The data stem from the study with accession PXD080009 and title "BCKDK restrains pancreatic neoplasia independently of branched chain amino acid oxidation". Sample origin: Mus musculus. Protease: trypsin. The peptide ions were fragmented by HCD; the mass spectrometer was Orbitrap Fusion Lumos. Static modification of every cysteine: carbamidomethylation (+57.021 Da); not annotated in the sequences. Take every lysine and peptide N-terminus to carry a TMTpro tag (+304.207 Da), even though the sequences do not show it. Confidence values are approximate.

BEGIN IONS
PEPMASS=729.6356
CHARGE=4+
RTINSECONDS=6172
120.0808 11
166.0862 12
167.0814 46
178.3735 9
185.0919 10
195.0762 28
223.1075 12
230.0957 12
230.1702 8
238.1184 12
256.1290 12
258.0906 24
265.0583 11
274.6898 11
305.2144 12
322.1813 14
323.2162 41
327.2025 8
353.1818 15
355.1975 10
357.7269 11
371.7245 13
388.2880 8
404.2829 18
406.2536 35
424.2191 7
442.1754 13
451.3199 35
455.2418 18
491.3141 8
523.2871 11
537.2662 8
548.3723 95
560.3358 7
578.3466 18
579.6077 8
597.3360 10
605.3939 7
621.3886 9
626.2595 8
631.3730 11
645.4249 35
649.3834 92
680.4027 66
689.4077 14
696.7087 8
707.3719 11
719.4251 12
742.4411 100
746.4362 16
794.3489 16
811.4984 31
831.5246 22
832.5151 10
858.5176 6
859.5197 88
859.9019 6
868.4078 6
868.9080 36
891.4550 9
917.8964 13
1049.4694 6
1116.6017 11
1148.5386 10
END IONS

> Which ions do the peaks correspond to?
| m/z | ion |
|---|---|
| 451.3199 | y1 +K |
| 548.3723 | y2 +P |
| 274.6898 | y2++ |
| 645.4249 | y3 +P |
| 323.2162 | y3++ |
| 455.2418 | y5++ +PS(ph) |
| 404.2829 | b1 +V |
| 491.3141 | b2 +S |
| 578.3466 | b3 +S |
| 649.3834 | b4 +A |
| 746.4362 | b5 +P |
| 859.5197 | b6 +I |
| 1116.6017 | b8 +PC |
| 357.7269 | y4-H3PO4++ |
| 811.4984 | y5-H3PO4 |
| 406.2536 | y5-H3PO4++ |
| 707.3719 | y11-H2O++ |
| 560.3358 | b3-H2O |
| 631.3730 | b4-H2O |
| 621.3886 | a4 |
| 831.5246 | a6 |
| 167.0814 | int PS-H2O |
| 185.0919 | int PS |
| 230.0957 | int PC-CO |
| 238.1184 | int SAP-H2O |
| 256.1290 | int SAP |
| 258.0906 | int PC |
| 265.0583 | int PS(ph) |
| 353.1818 | int PSPA |
| 355.1975 | int PSAV |
| 424.2191 | int PAPSA |
| 442.1754 | int PCPS |
| 523.2871 | int PAPSAV |
| 537.2662 | int PSPSPA |
| 626.2595 | int PCPSPS |
| 305.2144 | intact tag |

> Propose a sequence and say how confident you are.
1. VSSAPIPCPSPSPAPSAVPS(ph)PPK (0.99)

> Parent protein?
BAG family molecular chaperone regulator 3 (Bag3, Q9JLV1), residues 371 to 393.